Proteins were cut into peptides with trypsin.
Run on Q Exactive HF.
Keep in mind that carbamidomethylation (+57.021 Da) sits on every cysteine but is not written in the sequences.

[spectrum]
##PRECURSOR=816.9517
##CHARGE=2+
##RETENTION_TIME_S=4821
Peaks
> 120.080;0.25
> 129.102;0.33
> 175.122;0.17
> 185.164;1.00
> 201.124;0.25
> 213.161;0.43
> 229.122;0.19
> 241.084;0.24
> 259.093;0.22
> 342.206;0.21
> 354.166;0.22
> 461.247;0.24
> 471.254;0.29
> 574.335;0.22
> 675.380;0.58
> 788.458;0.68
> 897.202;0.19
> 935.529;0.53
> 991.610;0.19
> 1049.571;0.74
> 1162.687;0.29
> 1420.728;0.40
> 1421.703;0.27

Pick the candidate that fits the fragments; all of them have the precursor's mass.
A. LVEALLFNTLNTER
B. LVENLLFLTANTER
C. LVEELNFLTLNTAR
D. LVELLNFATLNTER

The answer is C.

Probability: 0.99
Fragment assignments: 120.080 [Imm-F], 175.122 [y1+], 185.164 [a2+], 213.161 [b2+], 241.084 [int. EE-H2O], 259.093 [int. EE], 342.206 [b3+], 461.247 [y4+], 471.254 [b4+], 574.335 [y5+], 675.380 [y6+], 788.458 [y7+], 935.529 [y8+], 1049.571 [y9+], 1420.728 [y12+]